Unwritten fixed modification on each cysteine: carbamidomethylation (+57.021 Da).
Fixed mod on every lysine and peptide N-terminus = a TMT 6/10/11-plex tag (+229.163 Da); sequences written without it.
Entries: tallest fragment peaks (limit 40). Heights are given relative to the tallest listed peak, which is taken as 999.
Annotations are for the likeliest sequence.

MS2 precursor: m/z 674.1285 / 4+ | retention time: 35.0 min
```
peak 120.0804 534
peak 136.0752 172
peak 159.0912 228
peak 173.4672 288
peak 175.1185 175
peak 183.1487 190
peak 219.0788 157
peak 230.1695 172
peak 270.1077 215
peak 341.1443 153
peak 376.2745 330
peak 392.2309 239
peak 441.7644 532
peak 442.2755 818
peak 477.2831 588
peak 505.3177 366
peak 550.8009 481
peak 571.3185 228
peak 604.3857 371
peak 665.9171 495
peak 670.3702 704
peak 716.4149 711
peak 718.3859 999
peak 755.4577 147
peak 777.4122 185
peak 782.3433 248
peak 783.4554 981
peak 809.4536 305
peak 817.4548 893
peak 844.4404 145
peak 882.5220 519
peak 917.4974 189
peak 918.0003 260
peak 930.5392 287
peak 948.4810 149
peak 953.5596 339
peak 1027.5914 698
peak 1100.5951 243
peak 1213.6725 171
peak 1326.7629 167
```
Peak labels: y1 +R = 175.12; y4 +PGL = 442.28; y5 +E = 571.32; y6 +F = 718.39; y7 +V = 817.45; y8 +I = 930.54; y9 +P = 1027.59; b6 = 670.37; b7 +I = 783.46; b8 +V = 882.52; b9 +A = 953.56; b10 +M[Oxidation] = 1100.60; b11 +L = 1213.67; b12 +I = 1326.76; a7 = 755.46; internal AM[Oxidation] = 219.08; internal GPD = 270.11; internal GPDA = 341.14; F immonium = 120.08; cleaved tag = 230.17
Top candidate: PTGGAGIVAM[Oxidation]LIGPDAPIVFEPGLR (prob. 0.99)
PTMs: oxidation on M10
Chemical formula: C120[13C]4H202N29[15N]O34S
Monoisotopic mass: 2692.4825 Da
Precursor mass error: +0.9 ppm
Explained intensity: 57%
Bonds covered: 14 of 24
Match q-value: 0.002
Protein match: Hydroxymethylglutaryl-CoA synthase (CTHT_0043740, G0S8X1)
Species: Chaetomium thermophilum
Measured neutral mass: 2692.485 Da

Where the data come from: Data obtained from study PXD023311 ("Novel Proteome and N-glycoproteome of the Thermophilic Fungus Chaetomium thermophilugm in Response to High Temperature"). The sample material stems from Thermochaetoides thermophila. Digestion enzyme: trypsin. Data were collected with HCD fragmentation on Q Exactive Plus.